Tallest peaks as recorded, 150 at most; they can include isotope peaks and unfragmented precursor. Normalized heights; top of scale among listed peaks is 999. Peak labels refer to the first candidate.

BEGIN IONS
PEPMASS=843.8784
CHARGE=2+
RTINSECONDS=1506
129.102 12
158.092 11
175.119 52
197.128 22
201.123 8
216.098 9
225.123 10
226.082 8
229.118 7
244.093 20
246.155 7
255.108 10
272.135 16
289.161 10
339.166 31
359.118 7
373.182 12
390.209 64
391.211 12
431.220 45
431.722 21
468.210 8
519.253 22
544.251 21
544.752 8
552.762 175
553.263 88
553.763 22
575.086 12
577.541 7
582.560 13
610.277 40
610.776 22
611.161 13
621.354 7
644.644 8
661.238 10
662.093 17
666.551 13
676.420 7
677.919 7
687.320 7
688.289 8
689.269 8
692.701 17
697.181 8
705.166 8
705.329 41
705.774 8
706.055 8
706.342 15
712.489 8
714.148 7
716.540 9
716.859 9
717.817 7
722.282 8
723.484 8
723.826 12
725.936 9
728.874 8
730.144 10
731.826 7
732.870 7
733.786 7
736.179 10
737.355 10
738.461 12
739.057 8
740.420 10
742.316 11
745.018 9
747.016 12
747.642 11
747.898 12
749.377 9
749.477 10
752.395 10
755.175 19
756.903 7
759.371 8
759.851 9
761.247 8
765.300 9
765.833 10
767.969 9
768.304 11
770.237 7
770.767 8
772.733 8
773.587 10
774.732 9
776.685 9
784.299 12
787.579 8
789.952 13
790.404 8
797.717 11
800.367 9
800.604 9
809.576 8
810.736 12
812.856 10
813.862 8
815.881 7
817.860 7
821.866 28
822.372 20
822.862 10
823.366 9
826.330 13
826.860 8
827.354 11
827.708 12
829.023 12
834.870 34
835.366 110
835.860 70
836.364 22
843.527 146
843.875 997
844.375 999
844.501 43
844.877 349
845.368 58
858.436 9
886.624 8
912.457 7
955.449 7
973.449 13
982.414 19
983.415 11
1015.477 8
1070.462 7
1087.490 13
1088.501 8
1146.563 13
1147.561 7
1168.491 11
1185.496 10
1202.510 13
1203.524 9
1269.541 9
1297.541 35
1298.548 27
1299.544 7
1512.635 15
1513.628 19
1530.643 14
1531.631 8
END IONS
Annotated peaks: 158.092 is y1-17, 175.119 is y1, 197.128 is a2, 216.098 is int(TN), 225.123 is b2, 226.082 is int(NE-18), 244.093 is int(NE), 272.135 is y2-17, 289.161 is y2, 339.166 is b3, 359.118 is int(NED), 373.182 is y3-17, 390.209 is y3, 391.211 is y3+i, 431.220 is y6^2, 431.722 is y6^2+i, 468.210 is b4, 519.253 is y4, 544.251 is y8-17^2, 544.752 is y8-17^2+i, 552.762 is y8^2, 553.263 is y8^2+i, 553.763 is y8^2+2i, 610.277 is y9^2, 610.776 is y9^2+i, 687.320 is y5-18, 705.329 is y5, 731.826 is y11^2, 826.330 is b7, 834.870 is p-18^2, 835.366 is p-17^2, 835.860 is p-17^2+i, 836.364 is p-17^2+2i, 843.875 is p^2, 844.375 is p^2+i, 844.877 is p^2+2i, 973.449 is y7-17, 982.414 is b8, 983.415 is b8+i, 1087.490 is y8-17, 1088.501 is y8-17+i, 1168.491 is b9, 1202.510 is y9-17, 1203.524 is y9-17+i, 1269.541 is a10, 1297.541 is b10, 1298.548 is b10+i, 1299.544 is b10+2i, 1512.635 is b12, 1513.628 is b12+i
Matches:
1. [Gln->pyro-Glu]-QINEDNERWETNR (prob. 0.99)
PTMs: cyclisation to pyroglutamate on the N-terminus
Elemental formula: C69H103N23O27
Mass error: +1.7 ppm
Intensity explained: 75%
Source protein: Pre-mRNA-splicing factor ATP-dependent RNA helicase PRP16 (DHX38, Q92620)
Location: 369-381
Taxon: Homo sapiens
Precursor neutral mass: 1685.742 Da
Order not shown by the fragments: Q1-I2, N6-E7

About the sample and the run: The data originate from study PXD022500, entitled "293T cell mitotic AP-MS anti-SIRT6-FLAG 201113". Origin (species): Homo sapiens. Sample details: strain: HEK293T; material: cells; treatment: paclitaxel (mitotic arrest); time: mitosis; medium: DMEM with 10% fetal bovine serum; extract: anti-FLAG immunoprecipitation, in-gel digest. Protease: trypsin. Peptides were fragmented with HCD and the spectra were recorded on Q Exactive HF.